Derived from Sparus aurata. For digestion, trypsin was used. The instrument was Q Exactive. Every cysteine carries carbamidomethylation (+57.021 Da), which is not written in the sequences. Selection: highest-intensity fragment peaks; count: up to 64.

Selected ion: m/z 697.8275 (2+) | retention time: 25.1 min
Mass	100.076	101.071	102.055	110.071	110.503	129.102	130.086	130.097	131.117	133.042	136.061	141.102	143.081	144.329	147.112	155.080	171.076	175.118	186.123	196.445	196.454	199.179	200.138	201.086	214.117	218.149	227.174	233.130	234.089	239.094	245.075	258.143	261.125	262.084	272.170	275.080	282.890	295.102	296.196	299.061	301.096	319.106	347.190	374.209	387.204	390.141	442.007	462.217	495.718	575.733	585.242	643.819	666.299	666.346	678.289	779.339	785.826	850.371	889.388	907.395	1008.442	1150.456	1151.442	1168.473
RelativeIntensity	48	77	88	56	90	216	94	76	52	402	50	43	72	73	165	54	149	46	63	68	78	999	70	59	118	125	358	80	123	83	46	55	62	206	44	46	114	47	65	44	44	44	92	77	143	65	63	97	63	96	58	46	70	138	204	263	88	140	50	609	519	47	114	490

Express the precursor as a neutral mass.
Take the m/z, subtract 1.00728, multiply what remains by 2, and you get 1393.640 Da.

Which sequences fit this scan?
IICTGATSEDEAK [0.99]

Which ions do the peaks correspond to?
a2 (199.179); y9 (907.395); y10 (1008.442); y11 (1168.473); C(cam) immonium (133.042); b2 (227.174); y7 (779.339); y1-H2O (129.102); internal CT (262.084); y6 (678.289); y1 (147.112); b3 (387.204); y8 (850.371); y2 (218.149); internal CT-CO (234.089); y11-NH3 (1151.442); y4 (462.217); y11-H2O 2+ (575.733); y1-NH3 (130.086); y3 (347.190); E immonium (102.055); y2-H2O (200.138); internal CTGA (390.141); y10-H2O 2+ (495.718); internal EA (201.086); y9-H2O (889.388); y11-H2O (1150.456); internal ED (245.075); internal CTG-H2O (301.096); internal CTG (319.106)

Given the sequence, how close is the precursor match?
Theoretical m/z 697.8270; mass error +0.7 ppm.